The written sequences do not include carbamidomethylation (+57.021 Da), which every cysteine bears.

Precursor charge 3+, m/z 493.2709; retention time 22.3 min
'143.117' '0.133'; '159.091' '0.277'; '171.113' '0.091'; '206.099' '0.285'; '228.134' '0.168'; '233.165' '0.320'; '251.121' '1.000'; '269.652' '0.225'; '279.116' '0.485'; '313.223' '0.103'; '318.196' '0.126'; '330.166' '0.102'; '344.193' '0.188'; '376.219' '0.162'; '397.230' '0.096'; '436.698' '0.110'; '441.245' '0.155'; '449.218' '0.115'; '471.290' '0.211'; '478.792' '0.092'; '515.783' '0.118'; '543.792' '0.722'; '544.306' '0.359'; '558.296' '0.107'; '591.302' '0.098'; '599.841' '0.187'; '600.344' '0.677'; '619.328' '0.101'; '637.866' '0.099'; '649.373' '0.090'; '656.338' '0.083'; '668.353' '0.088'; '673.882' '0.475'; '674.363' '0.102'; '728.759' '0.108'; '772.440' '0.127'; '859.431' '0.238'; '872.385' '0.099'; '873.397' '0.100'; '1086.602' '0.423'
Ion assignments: 251.121 (a2), 600.344 (y11(2+)), 279.116 (b2), 673.882 (y12(2+)), 1086.602 (y10), 159.091 (immonium W), 228.134 (int. IGG), 143.117 (int. IG-CO), 772.440 (y6), 449.218 (b4), 619.328 (b6), 171.113 (int. IG)
Ranked matches: {"MFIGGLSWDTSK(+4.03)K(+4.03)": "99%"}
Mods: a SILAC label on K12 and a SILAC label on K13 | Calculated monoisotopic mass: 1476.7887 Da | Residues whose order the peaks leave open: G5-L6, W8-K13

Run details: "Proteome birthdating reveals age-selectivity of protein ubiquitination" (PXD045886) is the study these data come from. The analysed material came from Homo sapiens. The study develops proteome birthdating, which barcodes proteins by their time of synthesis with NeuCode isotopic lysine labels, to measure turnover and the age distribution of ubiquitinated proteins in human cells. These two runs are vehicle (DMSO) treated replicates. Sample conditions: treatment: vehicle (DMSO). Digestion enzyme: trypsin. Instrument: Orbitrap Fusion Lumos; fragmentation: HCD.